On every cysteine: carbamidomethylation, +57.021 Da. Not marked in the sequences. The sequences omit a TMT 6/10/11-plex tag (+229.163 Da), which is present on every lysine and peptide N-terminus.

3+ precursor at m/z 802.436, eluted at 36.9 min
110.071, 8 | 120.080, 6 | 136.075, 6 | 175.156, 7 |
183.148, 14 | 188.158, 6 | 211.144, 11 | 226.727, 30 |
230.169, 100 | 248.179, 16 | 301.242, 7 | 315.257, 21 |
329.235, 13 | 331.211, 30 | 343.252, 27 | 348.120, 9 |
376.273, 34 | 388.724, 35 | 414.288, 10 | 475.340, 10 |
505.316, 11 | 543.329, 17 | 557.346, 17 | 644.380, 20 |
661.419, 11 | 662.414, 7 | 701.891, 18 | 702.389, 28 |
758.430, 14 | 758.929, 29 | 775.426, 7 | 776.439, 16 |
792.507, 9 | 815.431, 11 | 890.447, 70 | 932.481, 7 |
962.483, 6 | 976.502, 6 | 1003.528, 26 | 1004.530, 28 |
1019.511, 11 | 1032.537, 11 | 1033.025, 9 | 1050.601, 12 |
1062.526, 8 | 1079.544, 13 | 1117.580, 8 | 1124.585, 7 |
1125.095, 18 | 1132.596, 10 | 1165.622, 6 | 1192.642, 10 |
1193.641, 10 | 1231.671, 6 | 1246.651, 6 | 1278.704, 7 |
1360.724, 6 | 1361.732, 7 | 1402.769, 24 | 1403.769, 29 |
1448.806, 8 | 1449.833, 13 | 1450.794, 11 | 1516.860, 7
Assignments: 376.273 -> y1; 505.316 -> y2; 661.419 -> y3; 331.211 -> y3 2+; 776.439 -> y4; 388.724 -> y4 2+; 1079.544 -> y7; 1192.642 -> y8; 1402.769 -> y10; 701.891 -> y10 2+; 758.430 -> y11 2+; 343.252 -> b1; 414.288 -> b2; 543.329 -> b3; 644.380 -> b4; 775.426 -> b5; 890.447 -> b6; 1003.528 -> b7; 1062.526 -> y7-NH3; 315.257 -> a1; 183.148 -> internal LP-CO; 211.144 -> internal LP; 348.120 -> internal TMD; 230.169 -> tag ion; 662.414 -> y3 isotope; 702.389 -> y10 2+ isotope; 1004.530 -> b7 isotope; 1193.641 -> y8 isotope; 1403.769 -> y10 isotope
Possible identities:
1. LAETMDLPIISTDDREK: 99%
Mods: only the fixed ones
Molecular formula: C98[13C]8H179N23[15N]2O35S
Matched intensity: 65%
Cleavages seen: 13 of 16
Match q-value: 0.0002
Stretches of unproven order: P8-I9, S11-D13

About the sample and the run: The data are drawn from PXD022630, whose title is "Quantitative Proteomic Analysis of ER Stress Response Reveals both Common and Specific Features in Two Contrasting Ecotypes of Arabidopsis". The sample material stems from Arabidopsis thaliana. Sample details: material: whole seedlings. The digestion used trypsin. The measurements used Q Exactive as the mass spectrometer and HCD for fragmentation.